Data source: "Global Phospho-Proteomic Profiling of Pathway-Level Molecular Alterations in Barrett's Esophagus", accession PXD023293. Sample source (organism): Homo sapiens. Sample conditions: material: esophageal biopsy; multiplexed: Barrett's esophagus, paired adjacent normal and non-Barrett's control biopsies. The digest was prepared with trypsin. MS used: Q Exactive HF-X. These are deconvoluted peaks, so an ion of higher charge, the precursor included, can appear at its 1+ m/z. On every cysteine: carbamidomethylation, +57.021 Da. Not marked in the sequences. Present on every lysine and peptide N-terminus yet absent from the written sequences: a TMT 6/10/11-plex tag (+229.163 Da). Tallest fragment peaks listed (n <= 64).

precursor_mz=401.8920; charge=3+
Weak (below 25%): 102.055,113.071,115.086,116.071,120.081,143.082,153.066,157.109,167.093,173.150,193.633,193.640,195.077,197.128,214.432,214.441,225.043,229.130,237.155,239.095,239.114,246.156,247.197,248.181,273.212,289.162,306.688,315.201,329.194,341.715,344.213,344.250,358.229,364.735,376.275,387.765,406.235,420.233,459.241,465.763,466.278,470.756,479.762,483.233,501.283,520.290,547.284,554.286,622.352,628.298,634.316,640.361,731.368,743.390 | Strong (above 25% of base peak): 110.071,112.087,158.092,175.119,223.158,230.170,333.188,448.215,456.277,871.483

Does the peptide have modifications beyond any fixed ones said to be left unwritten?
None to report.

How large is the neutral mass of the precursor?
1202.654 Da, from (m/z − 1.00728) × 3.

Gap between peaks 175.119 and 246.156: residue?
Peak-to-peak difference 71.037; matches alanine (A), residue mass 71.037.

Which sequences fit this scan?
RSPSVDSAR
Reliability: near certain
Could also be: -

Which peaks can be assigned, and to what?
175.119 y1 +R; 246.156 y2 +A; 333.188 y3 +S; 448.215 y4 +D; 547.284 y5 +V; 634.316 y6 +S; 731.368 y7 +P; 193.640 b1^2+ +R; 237.155 b2^2+ +S; 329.194 b4^2+ +PS; 871.483 b6 +VD; 479.762 b7^2+ +S; 157.109 y1-18; 158.092 y1-17; 229.130 y2-17; 456.277 b2-17; 640.361 b4-17; 470.756 b7-18^2+; 112.087 immonium R-17; 230.170 cleaved tag

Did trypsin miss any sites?
The peptide has 1, after R1.

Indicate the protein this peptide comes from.
Splicing regulator ARVCF (ARVCF, O00192), residues 342 to 350.

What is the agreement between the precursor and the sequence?
The calculated m/z comes out at 401.8930, for an error of -2.4 ppm.